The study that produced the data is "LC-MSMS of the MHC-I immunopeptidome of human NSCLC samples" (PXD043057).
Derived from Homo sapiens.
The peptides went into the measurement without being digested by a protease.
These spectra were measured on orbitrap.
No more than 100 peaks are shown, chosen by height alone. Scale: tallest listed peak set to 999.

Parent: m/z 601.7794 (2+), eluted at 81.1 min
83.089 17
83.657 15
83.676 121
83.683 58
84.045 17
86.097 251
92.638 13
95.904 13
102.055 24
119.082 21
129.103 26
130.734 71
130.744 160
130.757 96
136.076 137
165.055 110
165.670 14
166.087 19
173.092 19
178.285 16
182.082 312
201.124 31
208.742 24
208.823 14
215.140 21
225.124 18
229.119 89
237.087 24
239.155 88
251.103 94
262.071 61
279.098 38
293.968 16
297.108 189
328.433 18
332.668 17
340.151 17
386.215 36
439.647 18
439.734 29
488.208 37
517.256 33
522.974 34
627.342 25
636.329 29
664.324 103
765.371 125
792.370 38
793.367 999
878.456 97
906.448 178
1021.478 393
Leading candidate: TQRMFEIDY
Probability: 99%
Mods: none | Formula: C53H79N13O17S | Calculated monoisotopic mass: 1201.5438 Da | Mass error: +0.4 ppm | Matched intensity: 69% | Protein match: Beta-galactosidase (GLB1, P16278) | Position in protein: 28-36 | Neutral mass: 1201.544 Da | Residues whose order the peaks leave open: T1-R3
Fragment ions: 793.367 [b6]; 1021.478 [b8]; 182.082 [y1]; 86.097 [imm L/I]; 297.108 [y2]; 906.448 [b7]; 136.076 [imm Y]; 765.371 [a6]; 664.324 [b5]; 878.456 [a7]; 229.119 [int(ID)]; 279.098 [y2-H2O]; 386.215 [b3]; 517.256 [b4]; 201.124 [int(ID-CO)]; 636.329 [a5]; 102.055 [imm E]; 84.045 [imm E-H2O]; 332.668 [b5++]